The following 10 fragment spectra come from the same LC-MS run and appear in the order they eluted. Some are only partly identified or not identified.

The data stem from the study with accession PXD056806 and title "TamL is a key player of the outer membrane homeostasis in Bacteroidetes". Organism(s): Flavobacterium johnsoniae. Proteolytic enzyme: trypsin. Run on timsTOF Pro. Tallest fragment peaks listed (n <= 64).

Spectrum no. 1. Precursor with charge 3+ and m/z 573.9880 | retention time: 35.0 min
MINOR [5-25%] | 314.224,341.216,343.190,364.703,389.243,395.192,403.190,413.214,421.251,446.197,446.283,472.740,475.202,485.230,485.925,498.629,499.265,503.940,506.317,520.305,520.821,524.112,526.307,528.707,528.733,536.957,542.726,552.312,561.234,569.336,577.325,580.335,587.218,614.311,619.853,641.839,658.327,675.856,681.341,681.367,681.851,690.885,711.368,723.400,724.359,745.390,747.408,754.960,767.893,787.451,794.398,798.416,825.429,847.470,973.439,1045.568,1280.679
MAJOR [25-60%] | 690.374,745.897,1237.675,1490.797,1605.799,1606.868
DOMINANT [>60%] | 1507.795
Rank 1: LVQVEKDKVEYLEK
Match confidence: 0.98
Modified residues: none | Intensity explained: 43%
Explained peaks:
y12: 1507.795
y11++: 690.374
y12-NH3++: 745.897
y13: 1606.868
y12-NH3: 1490.797
y12-H2O++: 745.390
y10: 1280.679
b9++: 520.305
y11-NH3++: 681.851
y11-H2O++: 681.367
y5: 681.341
b3: 341.216
y4: 552.312
y3: 389.243
b5: 569.336

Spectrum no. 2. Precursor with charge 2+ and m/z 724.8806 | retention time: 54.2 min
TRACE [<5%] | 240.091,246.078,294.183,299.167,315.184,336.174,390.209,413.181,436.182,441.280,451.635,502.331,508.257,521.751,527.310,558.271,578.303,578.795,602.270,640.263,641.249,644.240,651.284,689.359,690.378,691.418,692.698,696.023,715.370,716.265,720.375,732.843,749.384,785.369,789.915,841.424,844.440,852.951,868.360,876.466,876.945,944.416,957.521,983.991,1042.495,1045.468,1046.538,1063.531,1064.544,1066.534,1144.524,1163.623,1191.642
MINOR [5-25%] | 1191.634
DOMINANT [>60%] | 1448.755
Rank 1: AWKGDEAGNLIFK
Match confidence: 0.90
Modified residues: none | Intensity explained: 66%
Explained peaks:
p: 1448.755
y11: 1191.634
y2: 294.183
y10: 1063.531
y6: 691.418
b5: 558.271
b11++: 578.303
y12++: 689.359
b10: 1042.495
b10++: 521.751

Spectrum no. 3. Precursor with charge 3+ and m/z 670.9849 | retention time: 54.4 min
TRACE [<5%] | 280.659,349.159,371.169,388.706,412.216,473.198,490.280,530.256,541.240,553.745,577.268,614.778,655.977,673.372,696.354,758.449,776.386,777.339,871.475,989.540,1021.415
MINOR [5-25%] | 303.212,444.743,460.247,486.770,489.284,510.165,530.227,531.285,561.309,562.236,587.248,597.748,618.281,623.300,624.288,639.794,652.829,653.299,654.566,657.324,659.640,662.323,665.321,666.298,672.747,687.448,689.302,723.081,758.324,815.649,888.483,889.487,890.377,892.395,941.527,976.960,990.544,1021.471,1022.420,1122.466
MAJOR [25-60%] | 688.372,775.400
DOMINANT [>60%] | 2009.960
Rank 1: HFQFESNMTLSGAAADKR picked at isotope +1
Match confidence: 0.90
Modified residues: none | Intensity explained: 36%
Explained peaks:
y8: 775.400
y7: 688.372
b7: 890.377
b5: 689.302
y2: 303.212
y9 isotope: 889.487
y4: 489.284
y10 isotope: 990.544
y9: 888.483
b9: 1122.466
b6-H2O: 758.324
y9++: 444.743
b8 isotope: 1022.420
b10++: 618.281
y5++: 280.659
y10: 989.540
y9-NH3: 871.475
b8: 1021.415

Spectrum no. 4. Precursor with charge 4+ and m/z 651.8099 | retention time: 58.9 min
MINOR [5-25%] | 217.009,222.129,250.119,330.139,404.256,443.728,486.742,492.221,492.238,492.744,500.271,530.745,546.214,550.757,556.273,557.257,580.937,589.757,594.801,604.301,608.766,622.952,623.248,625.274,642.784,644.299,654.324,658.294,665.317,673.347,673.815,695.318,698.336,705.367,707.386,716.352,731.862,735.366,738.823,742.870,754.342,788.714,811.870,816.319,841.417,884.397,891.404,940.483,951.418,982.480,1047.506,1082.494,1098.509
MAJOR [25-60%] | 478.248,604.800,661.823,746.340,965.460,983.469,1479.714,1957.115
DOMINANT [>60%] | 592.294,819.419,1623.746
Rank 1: NYYHKPVASFNWDYNINETTK
Match confidence: 0.90
Modified residues: none | Intensity explained: 24%
Explained peaks:
y5: 592.294
y7: 819.419
y4: 478.248
y8-NH3: 965.460
b10++: 604.301
b13++: 811.870
a2: 250.119
y8: 982.480
b14-H2O++: 884.397

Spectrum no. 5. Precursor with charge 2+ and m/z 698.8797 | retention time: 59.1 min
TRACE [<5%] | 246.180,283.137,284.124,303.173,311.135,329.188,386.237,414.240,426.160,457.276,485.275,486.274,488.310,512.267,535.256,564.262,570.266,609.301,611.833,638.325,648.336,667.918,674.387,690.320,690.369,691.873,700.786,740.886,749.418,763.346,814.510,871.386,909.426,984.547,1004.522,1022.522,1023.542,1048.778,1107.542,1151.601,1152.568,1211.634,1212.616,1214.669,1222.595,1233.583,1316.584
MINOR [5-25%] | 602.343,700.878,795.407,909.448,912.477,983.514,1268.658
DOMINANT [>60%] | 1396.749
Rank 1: KGDIAYFNLEVK
Match confidence: 0.99
Modified residues: none | Intensity explained: 74%
Explained peaks:
p: 1396.749
y5: 602.343
y11: 1268.658
y7: 912.477
y8: 983.514
b7: 795.407
b8: 909.448
y4: 488.310
b3-H2O: 283.137
y2: 246.180
b6: 648.336
b4: 414.240
a4: 386.237
b9: 1022.522
p-NH3++: 690.369
y10: 1211.634
a5: 457.276
b3-NH3: 284.124
b9-H2O: 1004.522
b5: 485.275
y6: 749.418

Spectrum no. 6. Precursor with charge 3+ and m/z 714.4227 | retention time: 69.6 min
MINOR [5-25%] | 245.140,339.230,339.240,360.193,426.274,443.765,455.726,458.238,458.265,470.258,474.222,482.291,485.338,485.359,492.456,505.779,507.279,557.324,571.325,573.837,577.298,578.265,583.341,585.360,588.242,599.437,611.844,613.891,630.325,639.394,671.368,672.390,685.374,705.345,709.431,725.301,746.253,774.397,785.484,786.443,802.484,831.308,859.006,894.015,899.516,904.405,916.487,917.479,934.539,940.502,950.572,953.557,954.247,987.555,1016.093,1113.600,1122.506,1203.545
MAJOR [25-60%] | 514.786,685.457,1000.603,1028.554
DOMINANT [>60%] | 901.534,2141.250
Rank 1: IENSKLTELIVTDSIPLKK
Match confidence: 0.90
Modified residues: none | Intensity explained: 43%
Explained peaks:
p: 2141.250
y8: 901.534
y9: 1000.603
b9++: 514.786
b9: 1028.554
y6: 685.457
y14++: 785.484
internal PLK: 339.240
y4: 485.338
b9-H2O++: 505.779
y11++: 613.891
b10++: 571.325
b8++: 458.238
b11-H2O++: 611.844
b7: 786.443

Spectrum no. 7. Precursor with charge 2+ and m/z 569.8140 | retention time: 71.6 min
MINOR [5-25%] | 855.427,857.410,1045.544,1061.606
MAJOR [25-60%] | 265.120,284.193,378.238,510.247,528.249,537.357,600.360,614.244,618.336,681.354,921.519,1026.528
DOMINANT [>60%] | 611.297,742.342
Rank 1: LGLLMTSFEK
Match confidence: 0.90
Modified residues: none | Intensity explained: 38%
Explained peaks:
y6: 742.342
y5: 611.297
b3: 284.193
y4: 510.247
y7: 855.427

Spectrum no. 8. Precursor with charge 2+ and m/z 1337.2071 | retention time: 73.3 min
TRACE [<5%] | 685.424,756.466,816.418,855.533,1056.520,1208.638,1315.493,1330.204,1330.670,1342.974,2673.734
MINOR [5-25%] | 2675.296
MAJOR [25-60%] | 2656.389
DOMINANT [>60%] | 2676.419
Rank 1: QESELINNKDYGLLSNVAPSQIIK
Match confidence: 0.60
Explained peaks:
y6: 685.424
b9: 1056.520
y22++: 1208.638
y8: 855.533
y7: 756.466

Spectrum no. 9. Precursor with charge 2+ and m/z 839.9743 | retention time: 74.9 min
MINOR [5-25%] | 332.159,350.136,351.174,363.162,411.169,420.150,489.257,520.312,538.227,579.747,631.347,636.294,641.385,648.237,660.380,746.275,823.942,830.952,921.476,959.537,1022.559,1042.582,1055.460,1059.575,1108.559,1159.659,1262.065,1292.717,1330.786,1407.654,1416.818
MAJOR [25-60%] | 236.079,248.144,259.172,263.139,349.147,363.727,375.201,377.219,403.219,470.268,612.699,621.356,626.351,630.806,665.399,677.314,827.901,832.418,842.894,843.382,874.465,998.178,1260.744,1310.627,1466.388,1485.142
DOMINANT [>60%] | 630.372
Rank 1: VYSAPITINVTPYLK
Match confidence: 0.90
Modified residues: none | Intensity explained: 15%
Explained peaks:
y12++: 665.399
y5: 621.356
b2: 263.139
b3-H2O: 332.159
y4: 520.312
y13: 1416.818
b6: 631.347
b9: 959.537

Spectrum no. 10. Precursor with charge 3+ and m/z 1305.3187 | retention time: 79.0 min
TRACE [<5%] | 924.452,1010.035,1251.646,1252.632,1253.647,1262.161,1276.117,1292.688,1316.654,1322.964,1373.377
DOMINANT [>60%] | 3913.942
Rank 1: DNGEWTRPLVQNENLEQILGDQISLQGNFNTGSVK
Match confidence: 0.60
Explained peaks:
p: 3913.942
y23++: 1252.632
y19++: 1010.035
y12: 1251.646